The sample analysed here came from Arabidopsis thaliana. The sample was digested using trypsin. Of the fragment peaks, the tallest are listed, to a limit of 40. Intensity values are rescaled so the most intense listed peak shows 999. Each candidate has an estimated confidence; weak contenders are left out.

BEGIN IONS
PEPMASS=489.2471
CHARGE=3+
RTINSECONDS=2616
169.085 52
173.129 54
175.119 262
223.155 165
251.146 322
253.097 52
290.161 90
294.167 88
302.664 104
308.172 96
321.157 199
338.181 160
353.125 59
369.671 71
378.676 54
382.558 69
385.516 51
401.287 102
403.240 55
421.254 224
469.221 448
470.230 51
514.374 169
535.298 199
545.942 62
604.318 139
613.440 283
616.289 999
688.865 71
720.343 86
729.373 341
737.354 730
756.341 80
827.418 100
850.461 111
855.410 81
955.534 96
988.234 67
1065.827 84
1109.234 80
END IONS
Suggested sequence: HLGLNSDIFMYR
Certainty: 99%
Not ruled out: nothing close
Modified residues: none
Matched intensity: 69%
Backbone bonds with an ion: 9 of 11
Order taken from the database: H1-L2, S6-D7
Identified fragments: y1 (175.119); a2 (223.155); b2 (251.146); b3-H2O (290.161); b6-H2O²⁺ (302.664); b3 (308.172); y2-NH3 (321.157); y2 (338.181); b4-H2O (403.240); b4 (421.254); y3 (469.221); b5 (535.298); b6-H2O (604.318); y4 (616.289); y5 (729.373); b7 (737.354)